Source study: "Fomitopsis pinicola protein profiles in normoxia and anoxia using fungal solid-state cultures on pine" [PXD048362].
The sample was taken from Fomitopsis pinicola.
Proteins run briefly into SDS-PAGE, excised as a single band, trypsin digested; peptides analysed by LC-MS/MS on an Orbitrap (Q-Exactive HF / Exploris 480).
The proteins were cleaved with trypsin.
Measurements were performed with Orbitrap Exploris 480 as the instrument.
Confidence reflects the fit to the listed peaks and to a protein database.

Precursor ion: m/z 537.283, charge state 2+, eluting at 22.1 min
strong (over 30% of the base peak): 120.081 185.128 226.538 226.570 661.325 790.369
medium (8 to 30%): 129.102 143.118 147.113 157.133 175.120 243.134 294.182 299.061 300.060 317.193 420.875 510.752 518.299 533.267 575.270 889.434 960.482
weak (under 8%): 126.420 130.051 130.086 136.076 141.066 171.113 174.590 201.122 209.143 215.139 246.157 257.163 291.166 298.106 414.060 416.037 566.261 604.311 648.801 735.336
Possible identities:
- IAVEGATDAAR (99%)
Modifications: none; Bonds covered: 9 of 10; Neutral mass: 1072.551 Da; Specificity: one end was not made by the enzyme
Labelled peaks: {"y1": 175.12, "y2": 246.16, "y3": 317.19, "y5": 533.27, "y6": 604.31, "y7": 661.33, "y8": 790.37, "y9": 889.43, "y10": 960.48, "b2": 185.13, "a2": 157.13}